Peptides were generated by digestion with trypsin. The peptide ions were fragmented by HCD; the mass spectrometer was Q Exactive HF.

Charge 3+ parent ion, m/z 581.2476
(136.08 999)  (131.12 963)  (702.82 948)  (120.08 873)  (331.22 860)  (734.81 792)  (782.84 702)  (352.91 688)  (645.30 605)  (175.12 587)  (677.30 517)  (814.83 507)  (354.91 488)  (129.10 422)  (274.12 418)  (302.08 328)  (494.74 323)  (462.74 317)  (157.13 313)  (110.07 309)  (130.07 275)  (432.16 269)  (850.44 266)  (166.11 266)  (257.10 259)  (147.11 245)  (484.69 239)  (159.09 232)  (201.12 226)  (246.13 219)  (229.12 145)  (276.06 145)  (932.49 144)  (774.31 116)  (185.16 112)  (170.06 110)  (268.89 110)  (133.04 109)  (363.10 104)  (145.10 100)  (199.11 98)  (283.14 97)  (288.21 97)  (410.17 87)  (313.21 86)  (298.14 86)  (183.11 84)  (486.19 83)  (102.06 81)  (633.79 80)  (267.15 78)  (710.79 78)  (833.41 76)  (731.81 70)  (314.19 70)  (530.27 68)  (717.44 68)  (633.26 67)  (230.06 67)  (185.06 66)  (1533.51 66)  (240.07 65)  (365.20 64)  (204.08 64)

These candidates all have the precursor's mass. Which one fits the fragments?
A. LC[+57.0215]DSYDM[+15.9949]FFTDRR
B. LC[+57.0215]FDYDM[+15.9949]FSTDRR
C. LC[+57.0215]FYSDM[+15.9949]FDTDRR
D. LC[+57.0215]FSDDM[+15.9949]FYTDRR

A, i.e. LC[+57.0215]DSYDM[+15.9949]FFTDRR.

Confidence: confident
Peaks accounted for: {"120.08": "immonium F", "133.04": "immonium C(cam)", "136.08": "immonium Y", "166.11": "y(2)^2", "175.12": "y(1)", "246.13": "a(2)", "274.12": "b(2)", "313.21": "y(2)-H2O", "314.19": "y(2)-NH3", "331.22": "y(2)", "363.10": "internal-C[+57.0215]DS", "462.74": "y(7)-CH4SO^2", "494.74": "y(7)^2", "530.27": "y(4)-NH3", "645.30": "y(10)-CH4SO^2", "677.30": "y(10)^2", "702.82": "y(11)-CH4SO^2", "734.81": "y(11)^2", "814.83": "y(12)^2"}